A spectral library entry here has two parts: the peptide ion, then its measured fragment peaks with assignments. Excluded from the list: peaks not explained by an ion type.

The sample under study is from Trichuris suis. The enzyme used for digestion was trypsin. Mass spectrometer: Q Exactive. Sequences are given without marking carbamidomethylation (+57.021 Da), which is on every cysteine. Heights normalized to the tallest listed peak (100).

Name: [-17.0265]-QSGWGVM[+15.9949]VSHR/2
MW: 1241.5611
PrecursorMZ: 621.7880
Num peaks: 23
110.0716 100 H immonium
159.0916 62 W immonium
175.1191 46 y1
216.1138 9 internal-GW-CO
244.1082 18 internal-GW
304.1337 7 internal-GVM[+15.9949]
312.1789 16 y2
369.2076 8 y7-CH4SO++
399.2099 41 y3
401.2064 7 y7++
414.1771 64 a4
442.1725 25 b4
498.2781 28 y4
499.1935 48 b5
570.2653 9 a6
581.3155 65 y5-CH4SO
589.7884 11 p-CH4SO++
598.2639 11 b6
645.3141 35 y5
680.3876 17 y6-CH4SO
737.4053 71 y7-CH4SO
744.3875 9 y6
801.4033 40 y7
Confidence: 99%